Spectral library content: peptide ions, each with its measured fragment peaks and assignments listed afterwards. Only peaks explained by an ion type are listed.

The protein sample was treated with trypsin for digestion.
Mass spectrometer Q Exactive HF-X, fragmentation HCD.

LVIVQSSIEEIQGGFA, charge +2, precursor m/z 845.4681
101.073=11 imm. Q
102.057=7 imm. E
120.082=100 imm. F
177.105=10 internal GF-CO
185.167=18 a2+
186.090=11 internal QG
201.126=4 internal SI
205.100=8 internal GF
213.163=42 b2+
228.137=4 internal VQ
237.126=37 y2+
242.153=10 internal IQ
243.112=13 internal QGG
259.096=5 internal EE
262.122=18 internal GGF
294.147=4 y3+
299.176=3 internal IQG
326.248=29 b3+
341.222=9 internal IVQ
351.169=10 y4+
371.194=3 internal EIQ
372.180=5 internal IEE
390.182=5 internal QGGF
397.323=5 a4+
425.317=10 b4+
479.229=15 y5+
500.238=3 internal EEIQ
553.378=11 b5+
592.321=4 y6+
640.408=5 b6+
709.427=5 b7-H2O+
727.444=5 b7+
822.526=9 b8-H2O+
823.512=6 b8-NH3+
840.525=6 b8+
951.552=3 b9-H2O+
969.565=6 b9+
1080.601=4 b10-H2O+
1098.615=16 b10+
1211.682=5 b11+
P(correct): 99%